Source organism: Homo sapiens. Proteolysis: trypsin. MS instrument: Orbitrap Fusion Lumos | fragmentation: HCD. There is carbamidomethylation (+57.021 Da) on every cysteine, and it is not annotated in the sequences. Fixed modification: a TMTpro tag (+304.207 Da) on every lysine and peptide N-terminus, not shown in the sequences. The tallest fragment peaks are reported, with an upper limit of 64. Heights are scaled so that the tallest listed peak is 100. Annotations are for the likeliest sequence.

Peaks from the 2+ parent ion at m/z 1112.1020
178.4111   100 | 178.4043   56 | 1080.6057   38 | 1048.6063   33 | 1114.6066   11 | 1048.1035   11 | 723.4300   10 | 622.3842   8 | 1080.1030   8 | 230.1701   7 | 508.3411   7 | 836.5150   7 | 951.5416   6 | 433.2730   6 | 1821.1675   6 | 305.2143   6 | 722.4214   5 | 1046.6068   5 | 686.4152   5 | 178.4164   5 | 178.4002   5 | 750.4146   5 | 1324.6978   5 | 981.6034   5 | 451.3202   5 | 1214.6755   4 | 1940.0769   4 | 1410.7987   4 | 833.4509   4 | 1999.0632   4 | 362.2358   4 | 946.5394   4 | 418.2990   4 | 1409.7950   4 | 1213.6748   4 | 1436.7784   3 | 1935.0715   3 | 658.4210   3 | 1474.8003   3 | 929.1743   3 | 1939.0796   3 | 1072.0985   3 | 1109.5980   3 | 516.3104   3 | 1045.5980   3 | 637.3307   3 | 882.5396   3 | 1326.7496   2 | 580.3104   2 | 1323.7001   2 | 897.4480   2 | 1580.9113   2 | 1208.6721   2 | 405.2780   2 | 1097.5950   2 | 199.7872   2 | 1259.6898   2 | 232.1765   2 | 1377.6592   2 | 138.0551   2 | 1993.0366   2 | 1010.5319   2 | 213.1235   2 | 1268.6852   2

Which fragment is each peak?
y7 1114.6066, y4 723.4300, y3 622.3842, precursor-CH4SO(2+) 1080.1030, y2 508.3411, y5 836.5150, y6 951.5416, b2 433.2730, cleaved tag 305.2143, a5 722.4214, b5-CH4SO 686.4152, b5 750.4146, y1 451.3202, y8 13C 1214.6755, y10-CH4SO 13C 1410.7987, b6-CH4SO 833.4509, b1 362.2358, b7-CH4SO 946.5394, y10-CH4SO 1409.7950, y8 1213.6748, b11-CH4SO 1436.7784, b8 1109.5980, b3-CH4SO 516.3104, b8-CH4SO 1045.5980, b4 637.3307, y9 1326.7496, b3 580.3104, b10-CH4SO 1323.7001, b6 897.4480, b9-CH4SO 1208.6721, a2 405.2780, b7 1010.5319

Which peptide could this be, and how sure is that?
GAM[+15.9949]GIM[+15.9949]LVYDITNGK, probability 99%

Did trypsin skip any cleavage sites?
Zero.

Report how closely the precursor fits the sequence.
A theoretical m/z of 1112.1041 puts the error at -1.9 ppm.